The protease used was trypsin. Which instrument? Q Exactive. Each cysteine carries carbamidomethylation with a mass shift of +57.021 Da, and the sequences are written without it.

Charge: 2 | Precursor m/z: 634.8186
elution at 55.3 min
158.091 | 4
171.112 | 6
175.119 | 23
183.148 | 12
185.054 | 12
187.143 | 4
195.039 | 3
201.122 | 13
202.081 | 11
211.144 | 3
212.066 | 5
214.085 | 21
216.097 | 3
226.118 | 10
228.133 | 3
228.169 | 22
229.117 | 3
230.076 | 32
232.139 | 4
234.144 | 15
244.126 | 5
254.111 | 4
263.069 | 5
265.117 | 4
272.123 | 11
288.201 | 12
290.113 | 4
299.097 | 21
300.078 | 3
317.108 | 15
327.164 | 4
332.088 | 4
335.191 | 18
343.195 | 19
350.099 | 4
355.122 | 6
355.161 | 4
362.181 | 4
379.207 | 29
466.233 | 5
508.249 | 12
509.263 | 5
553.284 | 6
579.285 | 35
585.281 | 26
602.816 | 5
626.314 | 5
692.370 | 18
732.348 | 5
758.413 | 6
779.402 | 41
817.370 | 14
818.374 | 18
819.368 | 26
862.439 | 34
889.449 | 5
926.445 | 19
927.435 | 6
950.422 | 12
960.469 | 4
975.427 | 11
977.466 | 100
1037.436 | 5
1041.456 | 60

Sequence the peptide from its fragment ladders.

Precursor: m/z 634.8186; charge: 2+; neutral mass: 1267.623 Da.

Take water plus a proton (19.018) as the start and read the y series from the C-terminus:
y1 175.119: +156.101 = R
y2 232.139: +57.020 = G
y3 379.207: +147.068 = F
y4 508.249: +129.042 = E
y5 579.285: +71.036 = A
y6 692.370: +113.085 = L/I
y7 779.402: +87.032 = S
y8 926.445: +147.043 = M(+15.99)
y9 1041.456: +115.011 = D
Going from the last y ion to the whole peptide (MH+): 227.17 = a mass that would fit K + V

Start at 1.007 (a proton) and follow the b series from the N-terminus:
b2 228.169: +227.162 = a mass that would fit K + V
b3 343.195: +115.026 = D

What the steps support is [gap 227.162]DM(+15.99)SLAEFGR; they leave the rest open. Leu and Ile weigh the same, so both are written L.

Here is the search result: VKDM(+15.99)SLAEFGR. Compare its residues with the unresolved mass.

VK weighs 227.163, for the gap of 227.162.
Peptide mass: 1267.623 Da (calculated).

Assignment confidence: secure
Peak identities: y1-NH3 (158.091), y1 (175.119), b2-NH3 (211.144), b2 (228.169), y2 (232.139), internal DM(+15.99)S-H2O (332.088), b3 (343.195), internal DM(+15.99)S (350.099), y3-NH3 (362.181), y3 (379.207), y4 (508.249), y10-CH4SO 2+ (553.284), y5 (579.285), y10 2+ (585.281), p-CH4SO 2+ (602.816), y6 (692.370), y7 (779.402), y8-CH4SO (862.439), y8 (926.445), y9-CH4SO (977.466), y9 (1041.456)